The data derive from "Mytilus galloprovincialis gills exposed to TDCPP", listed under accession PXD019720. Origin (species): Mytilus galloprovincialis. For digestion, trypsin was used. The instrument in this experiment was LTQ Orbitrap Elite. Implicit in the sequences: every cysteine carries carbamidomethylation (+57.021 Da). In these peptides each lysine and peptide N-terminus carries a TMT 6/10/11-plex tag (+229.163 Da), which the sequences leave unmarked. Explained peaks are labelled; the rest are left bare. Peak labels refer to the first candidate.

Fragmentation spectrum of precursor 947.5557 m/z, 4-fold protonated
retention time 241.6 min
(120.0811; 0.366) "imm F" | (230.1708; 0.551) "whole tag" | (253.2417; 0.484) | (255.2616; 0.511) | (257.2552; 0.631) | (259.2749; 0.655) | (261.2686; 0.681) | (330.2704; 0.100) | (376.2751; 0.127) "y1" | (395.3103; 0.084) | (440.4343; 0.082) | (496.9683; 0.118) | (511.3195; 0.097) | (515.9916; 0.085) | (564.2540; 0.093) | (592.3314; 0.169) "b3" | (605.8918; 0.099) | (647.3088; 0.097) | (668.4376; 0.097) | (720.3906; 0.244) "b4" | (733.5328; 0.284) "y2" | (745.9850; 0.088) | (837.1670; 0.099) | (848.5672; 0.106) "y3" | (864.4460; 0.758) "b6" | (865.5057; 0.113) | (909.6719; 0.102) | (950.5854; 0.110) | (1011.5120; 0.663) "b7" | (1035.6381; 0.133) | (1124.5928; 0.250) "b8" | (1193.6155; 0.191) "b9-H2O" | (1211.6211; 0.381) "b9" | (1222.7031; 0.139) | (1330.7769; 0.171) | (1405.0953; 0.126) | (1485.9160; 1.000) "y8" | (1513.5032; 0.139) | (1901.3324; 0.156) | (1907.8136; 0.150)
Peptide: NTFQSGFLSILYSIGSKPLQIWDKK (90%)
Modified residues: only the fixed ones | Chemical formula: C167[13C]16H288N36[15N]4O45 | Monoisotopic mass: 3786.1895 Da | Intensity explained: 48% | Backbone bonds with an ion: 10 of 24 | Source protein: CFA20 domain-containing protein (MGAL_10B003809, A0A8B6G720) | Taxon: Mytilus galloprovincialis | Precursor neutral mass: 3786.194 Da | Stretches of unproven order: N1-F3, S5-G6, I10-K17, P18-W22